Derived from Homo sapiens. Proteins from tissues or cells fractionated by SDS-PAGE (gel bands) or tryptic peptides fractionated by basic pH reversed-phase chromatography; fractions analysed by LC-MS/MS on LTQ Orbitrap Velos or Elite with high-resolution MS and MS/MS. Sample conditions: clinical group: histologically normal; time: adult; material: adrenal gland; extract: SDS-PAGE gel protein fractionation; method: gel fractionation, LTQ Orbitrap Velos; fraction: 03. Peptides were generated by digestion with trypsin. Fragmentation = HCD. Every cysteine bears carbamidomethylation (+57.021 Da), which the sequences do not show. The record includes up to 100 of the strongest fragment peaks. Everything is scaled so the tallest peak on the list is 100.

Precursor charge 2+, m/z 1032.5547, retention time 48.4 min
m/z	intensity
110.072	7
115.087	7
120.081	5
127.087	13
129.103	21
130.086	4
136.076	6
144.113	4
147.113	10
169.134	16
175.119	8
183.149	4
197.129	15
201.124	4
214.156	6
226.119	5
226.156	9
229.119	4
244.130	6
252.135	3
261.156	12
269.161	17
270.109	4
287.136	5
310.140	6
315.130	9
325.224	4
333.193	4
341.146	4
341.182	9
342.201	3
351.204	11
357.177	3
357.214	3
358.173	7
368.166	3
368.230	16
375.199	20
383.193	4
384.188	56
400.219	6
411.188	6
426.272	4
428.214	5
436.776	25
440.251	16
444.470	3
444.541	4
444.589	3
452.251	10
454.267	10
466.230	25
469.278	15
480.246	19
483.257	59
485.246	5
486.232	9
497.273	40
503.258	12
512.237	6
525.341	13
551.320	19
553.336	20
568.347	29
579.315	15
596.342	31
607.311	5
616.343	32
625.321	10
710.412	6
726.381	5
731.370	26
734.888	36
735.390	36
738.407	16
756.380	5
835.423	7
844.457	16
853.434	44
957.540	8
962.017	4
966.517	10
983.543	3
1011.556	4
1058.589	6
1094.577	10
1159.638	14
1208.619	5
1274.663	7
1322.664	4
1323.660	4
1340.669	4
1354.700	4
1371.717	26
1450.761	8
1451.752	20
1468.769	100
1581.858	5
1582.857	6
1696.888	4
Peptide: [Carbamyl]-VPKDLPPDTTLLDLQNNK
Reliability: 75%
Close rivals: VPK[Carbamyl]DLPPDTTLLDLQNNK 20%
The peaks do not settle the modification site.
Species: Homo sapiens; Neutral mass: 2063.095 Da
Matched peaks, assuming the first: 115.087: a1; 129.103: y1-H2O; 130.086: y1-NH3; 147.113: y1; 201.124: internal-DL-CO; 226.156: internal-PK; 229.119: internal-DL; 244.130: y2-NH3; 261.156: y2; 310.140: internal-PPD; 341.182: internal-PKD; 342.201: internal-LLD; 351.204: b3-NH3; 357.177: internal-DLQ; 357.214: internal-KDL; 358.173: y3-NH3; 368.230: b3; 375.199: y3; 411.188: internal-PPDT; 454.267: internal-PKDL; 466.230: b4-NH3; 483.257: b4; 485.246: y4-H2O; 486.232: y4-NH3; 503.258: y4; 512.237: internal-PPDTT; 551.320: internal-PKDLP; 568.347: a5; 579.315: b5-NH3; 596.342: b5; 616.343: y5; 625.321: internal-PPDTTL; 726.381: y13-NH3(2+); 731.370: y6; 734.888: y13(2+); 735.390: y13(2+) iso1; 844.457: y7; 957.540: y8; 1058.589: y9; 1159.638: y10; 1274.663: y11; 1354.700: y12-NH3; 1371.717: y12; 1450.761: y13-H2O; 1451.752: y13-NH3; 1468.769: y13; 1581.858: y14; 1582.857: y14 iso1; 1696.888: y15